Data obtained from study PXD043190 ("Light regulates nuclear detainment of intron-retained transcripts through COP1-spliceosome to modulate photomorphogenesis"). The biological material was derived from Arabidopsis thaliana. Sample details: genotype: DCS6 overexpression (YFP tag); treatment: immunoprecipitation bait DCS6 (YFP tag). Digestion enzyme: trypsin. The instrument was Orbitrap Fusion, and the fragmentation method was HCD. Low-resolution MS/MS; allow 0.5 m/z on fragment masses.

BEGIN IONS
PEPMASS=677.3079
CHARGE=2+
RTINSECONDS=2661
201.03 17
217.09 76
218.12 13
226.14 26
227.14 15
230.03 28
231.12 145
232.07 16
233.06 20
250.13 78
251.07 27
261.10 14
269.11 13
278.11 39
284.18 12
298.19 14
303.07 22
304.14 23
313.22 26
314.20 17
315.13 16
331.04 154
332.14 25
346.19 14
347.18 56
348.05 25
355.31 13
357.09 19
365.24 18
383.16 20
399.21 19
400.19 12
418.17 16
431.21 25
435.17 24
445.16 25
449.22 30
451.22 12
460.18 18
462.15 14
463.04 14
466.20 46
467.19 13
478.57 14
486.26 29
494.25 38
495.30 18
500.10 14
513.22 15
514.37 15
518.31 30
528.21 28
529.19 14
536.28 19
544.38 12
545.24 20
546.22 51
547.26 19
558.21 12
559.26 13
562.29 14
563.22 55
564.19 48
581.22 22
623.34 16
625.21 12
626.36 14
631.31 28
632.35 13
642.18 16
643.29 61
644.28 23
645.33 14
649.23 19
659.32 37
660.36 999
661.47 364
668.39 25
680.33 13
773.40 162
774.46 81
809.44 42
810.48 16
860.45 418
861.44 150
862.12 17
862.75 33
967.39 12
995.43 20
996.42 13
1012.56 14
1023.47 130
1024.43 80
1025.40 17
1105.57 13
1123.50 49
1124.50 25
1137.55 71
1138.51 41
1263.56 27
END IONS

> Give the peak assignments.
y2 +ER 304.14
y3 +M 435.17
y5 +PQ 660.36
y6 +I 773.40
y7 +S 860.45
y8 +Y 1023.47
y9 +N 1137.55
b2 +TD 217.09
b3 +N 331.04
b4 +Y 494.25
b5 +S 581.22
y4-NH3 546.22
y5-NH3 643.29
b3-H2O 313.22
a3 303.07
a4 466.20
precursor-H2O^2 668.39
y4-NH3+i 547.26
y5-NH3+i 644.28
y5+i 661.47
y6+i 774.46
y7+i 861.44
y8+i 1024.43
y9+i 1138.51

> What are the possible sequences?
1) TDNYSIPQMER - 0.99

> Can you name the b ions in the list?
b2, b3, b4 and b5.

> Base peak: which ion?
The ion y5 gives the peak at m/z 660.36; it corresponds to the last 5 residues (PQMER), charge 1+.

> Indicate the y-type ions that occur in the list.
y2, y3, y5, y6, y7, y8 and y9.

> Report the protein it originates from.
ATPase family AAA domain-containing protein At1g05910 (At1g05910, F4IAE9), residues 1158 to 1168; number of other genes with the same peptide: 3.